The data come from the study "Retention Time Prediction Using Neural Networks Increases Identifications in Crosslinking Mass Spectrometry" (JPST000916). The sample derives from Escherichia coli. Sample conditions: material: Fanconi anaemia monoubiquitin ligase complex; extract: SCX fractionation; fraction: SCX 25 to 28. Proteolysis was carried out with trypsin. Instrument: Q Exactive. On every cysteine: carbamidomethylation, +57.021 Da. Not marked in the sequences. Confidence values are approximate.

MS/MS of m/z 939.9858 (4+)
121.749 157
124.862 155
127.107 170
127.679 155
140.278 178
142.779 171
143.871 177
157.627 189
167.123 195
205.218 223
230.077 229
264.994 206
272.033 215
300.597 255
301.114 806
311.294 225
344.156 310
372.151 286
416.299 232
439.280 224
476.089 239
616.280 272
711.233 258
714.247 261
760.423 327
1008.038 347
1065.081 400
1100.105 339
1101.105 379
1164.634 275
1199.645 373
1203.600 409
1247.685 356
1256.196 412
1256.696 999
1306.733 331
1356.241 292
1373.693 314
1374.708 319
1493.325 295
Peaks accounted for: 416.299 [y3] | 1203.600 [y11] | 1373.693 [y13] | 1008.038 [y19 2+] | 1100.105 [y21 2+] | 1199.645 [y23 2+] | 1256.196 [y24 2+] | 1356.241 [y26 2+] | 301.114 [b3] | 372.151 [b4] | 1247.685 [y24-NH3 2+] | 344.156 [a4] | 230.077 [GDG internal] | 1256.696 [y24 2+ isotope] | 1374.708 [y13 isotope]
Shortlist:
* ANDAAGDGTTTATVLAQAIITEGLKAVAAGMNPMDLKR: 90%
Mass error: -1.2 ppm | Bonds covered: 10 of 37 | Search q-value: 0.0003 | Protein: Chaperonin GroEL (groEL, P0A6F7) | Neutral mass: 3755.914 Da | Order taken from the database: A1-D3, A5-A12, T13-V14, A16-Q17, A18-I19, I20-K25, A26-V27, A28-D35, L36-R38